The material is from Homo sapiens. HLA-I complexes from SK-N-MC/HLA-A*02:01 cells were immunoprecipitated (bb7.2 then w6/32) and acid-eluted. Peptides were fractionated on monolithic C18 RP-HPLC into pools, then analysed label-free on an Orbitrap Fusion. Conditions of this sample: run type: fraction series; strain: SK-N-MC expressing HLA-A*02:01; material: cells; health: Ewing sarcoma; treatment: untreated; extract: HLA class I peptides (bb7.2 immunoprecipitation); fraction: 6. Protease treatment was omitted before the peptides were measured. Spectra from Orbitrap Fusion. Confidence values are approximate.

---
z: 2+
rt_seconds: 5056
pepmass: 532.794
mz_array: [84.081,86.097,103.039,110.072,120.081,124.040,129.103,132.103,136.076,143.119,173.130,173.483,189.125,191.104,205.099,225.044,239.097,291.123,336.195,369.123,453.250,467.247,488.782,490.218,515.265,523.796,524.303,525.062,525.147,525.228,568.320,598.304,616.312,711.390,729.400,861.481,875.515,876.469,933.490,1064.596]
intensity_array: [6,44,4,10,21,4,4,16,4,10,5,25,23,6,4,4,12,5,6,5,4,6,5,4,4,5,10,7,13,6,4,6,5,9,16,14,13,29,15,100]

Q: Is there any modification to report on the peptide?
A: No.

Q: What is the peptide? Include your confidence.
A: YLHTTIFGL (confidence 99%)

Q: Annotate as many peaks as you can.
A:
  86.10 imm. L/I
  110.07 imm. H
  120.08 imm. F
  132.10 y1
  136.08 imm. Y
  189.13 y2
  205.10 int(FG)
  336.20 y3
  453.25 int(LHTT)
  467.25 b8^2
  515.27 b4
  523.80 precursor-H2O^2
  598.30 b5-H2O
  616.31 b5
  711.39 b6-H2O
  729.40 b6
  876.47 b7
  933.49 b8

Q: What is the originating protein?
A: GTP-binding protein 2 (GTPBP2, Q9BX10), residues 267 to 275.

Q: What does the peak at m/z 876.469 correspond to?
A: Peak at m/z 876.469, assigned b7: the first 7 residues (YLHTTIF), charge 1+.

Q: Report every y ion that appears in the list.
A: y1, y2 and y3.